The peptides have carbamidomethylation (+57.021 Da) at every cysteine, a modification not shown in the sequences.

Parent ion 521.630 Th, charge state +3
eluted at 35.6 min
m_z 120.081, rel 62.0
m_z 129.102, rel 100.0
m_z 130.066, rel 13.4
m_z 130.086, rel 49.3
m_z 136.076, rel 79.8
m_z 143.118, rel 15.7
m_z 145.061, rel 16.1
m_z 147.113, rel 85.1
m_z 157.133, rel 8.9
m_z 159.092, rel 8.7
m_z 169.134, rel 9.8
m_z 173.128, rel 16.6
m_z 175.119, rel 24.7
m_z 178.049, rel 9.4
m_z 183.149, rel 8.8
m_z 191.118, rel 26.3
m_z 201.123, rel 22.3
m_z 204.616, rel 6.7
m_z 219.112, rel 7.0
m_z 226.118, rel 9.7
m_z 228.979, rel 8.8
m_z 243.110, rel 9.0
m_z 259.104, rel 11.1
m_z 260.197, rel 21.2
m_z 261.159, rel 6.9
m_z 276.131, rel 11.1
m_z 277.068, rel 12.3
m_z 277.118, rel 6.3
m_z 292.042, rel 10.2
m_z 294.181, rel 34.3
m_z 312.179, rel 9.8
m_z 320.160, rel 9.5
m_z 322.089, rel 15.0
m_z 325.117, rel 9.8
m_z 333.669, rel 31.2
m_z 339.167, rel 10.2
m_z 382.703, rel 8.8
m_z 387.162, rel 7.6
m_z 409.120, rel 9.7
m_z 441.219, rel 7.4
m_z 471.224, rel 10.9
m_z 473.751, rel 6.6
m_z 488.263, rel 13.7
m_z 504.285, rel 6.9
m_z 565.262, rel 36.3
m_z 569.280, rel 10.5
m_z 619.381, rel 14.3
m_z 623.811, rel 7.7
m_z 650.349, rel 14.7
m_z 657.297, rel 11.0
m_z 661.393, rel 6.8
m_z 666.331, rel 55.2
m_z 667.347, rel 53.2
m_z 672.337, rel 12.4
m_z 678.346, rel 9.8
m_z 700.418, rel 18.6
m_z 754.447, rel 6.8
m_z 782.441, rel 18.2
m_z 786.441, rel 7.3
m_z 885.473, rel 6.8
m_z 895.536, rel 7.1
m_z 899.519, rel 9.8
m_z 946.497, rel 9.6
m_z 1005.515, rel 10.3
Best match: ALRDPNPVVIFGHK (fairly confident)
Elemental formula: C72H115N21O18 | Theoretical neutral mass: 1561.8729 Da | Cleavages seen: 5 of 13 | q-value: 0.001 | Neutral mass: 1561.868 Da
Assigned peaks:
m_z 120.081, rel 62.0, annotation Imm-F
m_z 129.102, rel 100.0, annotation y1-H2O
m_z 130.066, rel 13.4, annotation none
m_z 130.086, rel 49.3, annotation y1-NH3
m_z 136.076, rel 79.8, annotation none
m_z 143.118, rel 15.7, annotation none
m_z 145.061, rel 16.1, annotation none
m_z 147.113, rel 85.1, annotation y1
m_z 157.133, rel 8.9, annotation a2
m_z 159.092, rel 8.7, annotation none
m_z 169.134, rel 9.8, annotation none
m_z 173.128, rel 16.6, annotation none
m_z 175.119, rel 24.7, annotation none
m_z 178.049, rel 9.4, annotation none
m_z 183.149, rel 8.8, annotation none
m_z 191.118, rel 26.3, annotation none
m_z 201.123, rel 22.3, annotation none
m_z 204.616, rel 6.7, annotation none
m_z 219.112, rel 7.0, annotation none
m_z 226.118, rel 9.7, annotation none
m_z 228.979, rel 8.8, annotation none
m_z 243.110, rel 9.0, annotation none
m_z 259.104, rel 11.1, annotation none
m_z 260.197, rel 21.2, annotation none
m_z 261.159, rel 6.9, annotation none
m_z 276.131, rel 11.1, annotation none
m_z 277.068, rel 12.3, annotation none
m_z 277.118, rel 6.3, annotation none
m_z 292.042, rel 10.2, annotation none
m_z 294.181, rel 34.3, annotation none
m_z 312.179, rel 9.8, annotation none
m_z 320.160, rel 9.5, annotation none
m_z 322.089, rel 15.0, annotation none
m_z 325.117, rel 9.8, annotation none
m_z 333.669, rel 31.2, annotation none
m_z 339.167, rel 10.2, annotation none
m_z 382.703, rel 8.8, annotation b7^2
m_z 387.162, rel 7.6, annotation none
m_z 409.120, rel 9.7, annotation none
m_z 441.219, rel 7.4, annotation none
m_z 471.224, rel 10.9, annotation none
m_z 473.751, rel 6.6, annotation none
m_z 488.263, rel 13.7, annotation y4
m_z 504.285, rel 6.9, annotation none
m_z 565.262, rel 36.3, annotation none
m_z 569.280, rel 10.5, annotation none
m_z 619.381, rel 14.3, annotation none
m_z 623.811, rel 7.7, annotation none
m_z 650.349, rel 14.7, annotation none
m_z 657.297, rel 11.0, annotation none
m_z 661.393, rel 6.8, annotation none
m_z 666.331, rel 55.2, annotation none
m_z 667.347, rel 53.2, annotation b6
m_z 672.337, rel 12.4, annotation none
m_z 678.346, rel 9.8, annotation none
m_z 700.418, rel 18.6, annotation y6
m_z 754.447, rel 6.8, annotation none
m_z 782.441, rel 18.2, annotation y7-NH3
m_z 786.441, rel 7.3, annotation none
m_z 885.473, rel 6.8, annotation none
m_z 895.536, rel 7.1, annotation none
m_z 899.519, rel 9.8, annotation none
m_z 946.497, rel 9.6, annotation none
m_z 1005.515, rel 10.3, annotation none

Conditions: Conditions of this sample: organism: Metallosphaera javensis; material: whole cells; treatment: none (host monoculture). Digestion enzyme: trypsin. For these measurements the instrument was Orbitrap Exploris 480 and fragmentation was done by HCD.